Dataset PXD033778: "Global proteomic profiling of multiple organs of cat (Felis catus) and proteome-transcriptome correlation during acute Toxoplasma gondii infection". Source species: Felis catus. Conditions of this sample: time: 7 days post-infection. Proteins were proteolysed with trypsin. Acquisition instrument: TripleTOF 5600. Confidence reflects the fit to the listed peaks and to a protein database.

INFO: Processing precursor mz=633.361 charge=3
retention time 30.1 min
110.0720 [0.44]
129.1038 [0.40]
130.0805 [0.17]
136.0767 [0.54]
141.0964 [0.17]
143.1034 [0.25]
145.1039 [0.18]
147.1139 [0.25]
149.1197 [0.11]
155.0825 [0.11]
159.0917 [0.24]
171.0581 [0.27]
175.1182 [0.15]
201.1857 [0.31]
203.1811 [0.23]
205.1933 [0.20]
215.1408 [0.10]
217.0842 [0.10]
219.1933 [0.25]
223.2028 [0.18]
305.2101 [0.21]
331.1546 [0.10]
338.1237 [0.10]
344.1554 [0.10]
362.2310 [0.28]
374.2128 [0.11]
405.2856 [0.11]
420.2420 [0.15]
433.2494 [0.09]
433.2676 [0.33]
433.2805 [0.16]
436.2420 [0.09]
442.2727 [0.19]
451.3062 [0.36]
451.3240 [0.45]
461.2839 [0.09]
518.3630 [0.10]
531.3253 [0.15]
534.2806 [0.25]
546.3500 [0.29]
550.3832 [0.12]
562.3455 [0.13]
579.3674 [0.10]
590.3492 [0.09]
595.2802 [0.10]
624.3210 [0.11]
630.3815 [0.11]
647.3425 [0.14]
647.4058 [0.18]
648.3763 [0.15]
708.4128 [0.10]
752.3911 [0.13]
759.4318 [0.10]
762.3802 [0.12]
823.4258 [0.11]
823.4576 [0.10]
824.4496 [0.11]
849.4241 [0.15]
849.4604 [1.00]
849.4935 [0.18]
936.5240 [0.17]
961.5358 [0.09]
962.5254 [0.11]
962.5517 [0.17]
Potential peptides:
  [iTRAQ8plex]-GALTSDIIDEQK[iTRAQ8plex] (confidence 99%)
Modifications: an iTRAQ 8-plex tag on the N-terminus and an iTRAQ 8-plex tag on K12 | Explained intensity: 29% | Bond coverage: 10 of 11 | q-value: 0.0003 | Measured neutral mass: 1897.061 Da
Matched peaks: 451.3240: y1, 579.3674: y2, 708.4128: y3, 823.4576: y4, 936.5240: y5, 362.2310: b1, 433.2676: b2, 546.3500: b3, 647.4058: b4, 849.4604: b6, 962.5517: b7, 562.3455: y2-NH3, 518.3630: a3, 305.2101: cleaved tag